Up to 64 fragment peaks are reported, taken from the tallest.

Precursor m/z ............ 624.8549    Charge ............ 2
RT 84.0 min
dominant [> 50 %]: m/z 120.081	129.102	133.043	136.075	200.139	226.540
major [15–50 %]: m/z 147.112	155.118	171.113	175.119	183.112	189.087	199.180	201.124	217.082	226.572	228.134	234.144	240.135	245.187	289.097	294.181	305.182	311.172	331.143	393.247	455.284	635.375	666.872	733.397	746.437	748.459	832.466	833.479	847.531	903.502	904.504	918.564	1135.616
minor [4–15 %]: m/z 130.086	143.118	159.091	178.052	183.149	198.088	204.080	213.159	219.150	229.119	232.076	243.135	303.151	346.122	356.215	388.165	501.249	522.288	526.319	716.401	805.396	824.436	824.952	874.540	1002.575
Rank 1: IGC[Carbamidomethyl]AVIIEVFK
Est. probability: 0.99
Mods: carbamidomethylation on C3
Formula: C58H97N13O15S
Share of listed intensity explained: 40%
Backbone bonds with an ion: 10 of 10
Organism: Fervidobacterium pennivorans
Measured neutral mass: 1247.695 Da
Identified fragments: 120.08 is imm(F) | 129.10 is y1-H2O | 130.09 is y1-NH3 | 133.04 is imm(C(cam)) | 143.12 is a2 | 147.11 is y1 | 171.11 is b2 | 289.10 is int. GC[Carbamidomethyl]A | 294.18 is y2 | 303.15 is a3 | 331.14 is b3 | 356.22 is int. IIE | 388.17 is int. GC[Carbamidomethyl]AV | 393.25 is y3 | 455.28 is int. VIIE | 501.25 is b5 | 522.29 is y4 | 635.38 is y5 | 748.46 is y6 | 847.53 is y7 | 918.56 is y8 | 1135.62 is y10

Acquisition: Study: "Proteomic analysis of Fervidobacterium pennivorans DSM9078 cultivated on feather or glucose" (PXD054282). This sample is of Fervidobacterium pennivorans DSM 9078 origin. The sample: strain: DSM 9078; genome: CP003260. Peptides were produced with trypsin as the protease. The peptides were measured on Orbitrap Exploris 480.